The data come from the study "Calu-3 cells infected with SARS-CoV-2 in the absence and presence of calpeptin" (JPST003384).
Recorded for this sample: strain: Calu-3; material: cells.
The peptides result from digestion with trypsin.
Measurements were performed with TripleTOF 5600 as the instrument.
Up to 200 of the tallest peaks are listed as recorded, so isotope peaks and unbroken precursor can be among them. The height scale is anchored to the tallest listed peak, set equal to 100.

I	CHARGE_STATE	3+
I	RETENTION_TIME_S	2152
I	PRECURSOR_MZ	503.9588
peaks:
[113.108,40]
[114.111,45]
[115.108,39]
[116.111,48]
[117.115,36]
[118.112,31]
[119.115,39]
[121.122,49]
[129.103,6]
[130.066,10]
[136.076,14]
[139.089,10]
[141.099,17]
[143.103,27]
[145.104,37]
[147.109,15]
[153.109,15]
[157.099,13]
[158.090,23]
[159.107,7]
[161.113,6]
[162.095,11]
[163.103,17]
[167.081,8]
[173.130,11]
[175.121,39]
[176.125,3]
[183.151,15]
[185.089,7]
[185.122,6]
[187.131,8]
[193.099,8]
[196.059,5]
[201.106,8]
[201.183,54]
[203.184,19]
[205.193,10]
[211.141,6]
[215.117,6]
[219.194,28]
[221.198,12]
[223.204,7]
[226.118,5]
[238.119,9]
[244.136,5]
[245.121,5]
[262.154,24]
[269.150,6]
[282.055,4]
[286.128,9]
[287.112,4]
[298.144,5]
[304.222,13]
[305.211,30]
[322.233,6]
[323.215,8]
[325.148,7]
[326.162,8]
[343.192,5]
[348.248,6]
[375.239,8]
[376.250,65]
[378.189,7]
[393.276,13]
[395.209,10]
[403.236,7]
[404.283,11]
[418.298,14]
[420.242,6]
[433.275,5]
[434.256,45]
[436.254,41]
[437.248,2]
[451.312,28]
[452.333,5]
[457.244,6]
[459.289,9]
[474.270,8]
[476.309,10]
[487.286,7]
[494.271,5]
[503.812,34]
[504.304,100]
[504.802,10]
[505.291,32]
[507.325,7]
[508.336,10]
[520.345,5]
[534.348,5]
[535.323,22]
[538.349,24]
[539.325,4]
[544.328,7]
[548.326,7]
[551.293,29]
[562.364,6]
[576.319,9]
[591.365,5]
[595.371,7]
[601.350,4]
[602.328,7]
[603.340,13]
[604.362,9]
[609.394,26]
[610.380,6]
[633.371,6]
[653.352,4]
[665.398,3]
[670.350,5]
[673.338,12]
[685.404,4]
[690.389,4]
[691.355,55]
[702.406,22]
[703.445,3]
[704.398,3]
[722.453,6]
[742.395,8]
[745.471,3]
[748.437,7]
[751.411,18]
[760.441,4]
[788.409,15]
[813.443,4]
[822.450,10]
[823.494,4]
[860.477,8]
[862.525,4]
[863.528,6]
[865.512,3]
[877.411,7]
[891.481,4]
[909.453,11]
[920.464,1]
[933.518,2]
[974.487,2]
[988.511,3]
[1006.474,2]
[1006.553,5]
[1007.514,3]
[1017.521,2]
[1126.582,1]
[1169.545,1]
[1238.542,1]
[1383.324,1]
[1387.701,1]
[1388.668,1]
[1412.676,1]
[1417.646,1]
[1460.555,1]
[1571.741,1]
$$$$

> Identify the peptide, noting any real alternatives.
[+304.2054]-EAADPLASK[+304.2054]
Estimated confidence: high, 90%

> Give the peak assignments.
113.108 reporter, 114.111 reporter, 115.108 reporter, 116.111 reporter, 117.115 reporter, 118.112 reporter, 119.115 reporter, 121.122 reporter, 305.211 tag ion, 434.256 b1, 451.312 y1, 487.286 b2-H2O, 520.345 y2-H2O, 538.349 y2, 548.326 a3, 576.319 b3, 591.365 y3-H2O, 609.394 y3, 673.338 b4-H2O, 691.355 b4, 788.409 b5

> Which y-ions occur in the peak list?
y1, y2 and y3.

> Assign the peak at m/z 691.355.
m/z: 691.355 | Ion: b4 | Description: the first 4 residues (EAAD), charge 1+

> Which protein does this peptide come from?
Coatomer subunit beta (COPB1, P53618), residues 704 to 712.